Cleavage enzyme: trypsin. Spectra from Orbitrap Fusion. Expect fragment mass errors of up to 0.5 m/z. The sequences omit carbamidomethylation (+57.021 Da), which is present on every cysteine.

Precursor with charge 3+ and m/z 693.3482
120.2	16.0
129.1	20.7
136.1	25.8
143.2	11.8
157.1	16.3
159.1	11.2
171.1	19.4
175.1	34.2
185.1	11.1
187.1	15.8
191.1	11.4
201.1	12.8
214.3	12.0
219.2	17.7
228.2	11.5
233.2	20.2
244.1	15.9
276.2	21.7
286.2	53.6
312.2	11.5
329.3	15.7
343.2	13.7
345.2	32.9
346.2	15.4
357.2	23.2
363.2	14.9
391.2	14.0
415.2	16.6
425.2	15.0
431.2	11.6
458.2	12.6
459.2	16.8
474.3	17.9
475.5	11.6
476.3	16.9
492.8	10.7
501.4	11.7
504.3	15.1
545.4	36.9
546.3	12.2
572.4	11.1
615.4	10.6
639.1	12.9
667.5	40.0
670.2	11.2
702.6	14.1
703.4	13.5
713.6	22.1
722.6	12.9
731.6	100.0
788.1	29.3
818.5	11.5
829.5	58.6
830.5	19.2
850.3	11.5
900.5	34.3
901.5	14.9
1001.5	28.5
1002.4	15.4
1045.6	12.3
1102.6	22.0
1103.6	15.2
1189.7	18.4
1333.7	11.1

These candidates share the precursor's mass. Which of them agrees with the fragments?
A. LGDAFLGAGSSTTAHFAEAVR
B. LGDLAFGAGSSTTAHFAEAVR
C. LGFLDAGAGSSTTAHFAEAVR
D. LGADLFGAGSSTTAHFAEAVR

Best fit: A

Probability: 99%
Assignments: {"120.2": "F immonium", "143.2": "a2", "157.1": "y1-H2O", "171.1": "b2", "175.1": "y1", "286.2": "b3", "345.2": "y3", "357.2": "b4", "415.2": "y7 2+", "474.3": "y4", "476.3": "a5", "501.4": "y9 2+", "504.3": "b5", "545.4": "y5", "546.3": "y5 13C", "639.1": "y12 2+", "667.5": "y13 2+", "722.6": "y15-H2O 2+", "731.6": "y15 2+", "788.1": "y16 2+", "829.5": "y7", "830.5": "y7 13C", "900.5": "y8", "901.5": "y8 13C", "1001.5": "y9", "1002.4": "y9 13C", "1102.6": "y10", "1103.6": "y10 13C", "1189.7": "y11", "1333.7": "y13"}